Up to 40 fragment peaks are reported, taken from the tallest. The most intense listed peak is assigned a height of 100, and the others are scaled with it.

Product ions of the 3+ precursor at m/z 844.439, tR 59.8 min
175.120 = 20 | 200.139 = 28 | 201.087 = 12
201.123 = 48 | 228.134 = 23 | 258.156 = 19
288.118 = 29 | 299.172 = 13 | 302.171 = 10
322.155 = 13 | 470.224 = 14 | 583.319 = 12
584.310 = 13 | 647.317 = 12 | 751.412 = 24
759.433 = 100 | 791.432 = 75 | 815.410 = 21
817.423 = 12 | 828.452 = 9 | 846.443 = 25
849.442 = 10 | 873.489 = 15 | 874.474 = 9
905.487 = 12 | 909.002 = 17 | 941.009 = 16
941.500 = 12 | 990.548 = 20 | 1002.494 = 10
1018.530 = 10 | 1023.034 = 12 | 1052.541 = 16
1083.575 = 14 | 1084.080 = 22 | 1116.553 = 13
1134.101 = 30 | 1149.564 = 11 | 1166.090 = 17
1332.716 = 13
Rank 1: TVTGEYALDPVRLPGFPAPVEM(+15.99)R, fairly confident, 90%
Elemental formula: C114H179N29O34S
Calculated monoisotopic mass: 2530.2890 Da
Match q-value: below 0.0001
Observed mass: 2530.295 Da
Stretches of unproven order: T1-V2, G4-Y6, L8-D9, P10-L13, P14-F16, P17-A18, P19-E21
Fragment annotation: [(175.120, "y1"), (201.123, "b2"), (258.156, "y2-CH4SO"), (288.118, "int(TGE)"), (302.171, "b3"), (322.155, "y2"), (470.224, "b5-H2O"), (583.319, "y5-CH4SO"), (647.317, "y5"), (751.412, "y7-CH4SO"), (759.433, "y14-CH4SO^2"), (791.432, "y14^2"), (815.410, "y7"), (873.489, "y16-CH4SO^2"), (905.487, "y16^2"), (909.002, "y17-CH4SO^2"), (941.009, "y17^2"), (1116.553, "y10"), (1134.101, "y21-CH4SO^2"), (1166.090, "y21^2")]

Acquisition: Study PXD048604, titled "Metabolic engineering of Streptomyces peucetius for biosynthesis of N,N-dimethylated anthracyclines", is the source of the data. Taxon: Streptomyces peucetius subsp. caesius. The protease used was trypsin. How were the spectra acquired? On Q Exactive HF, using HCD.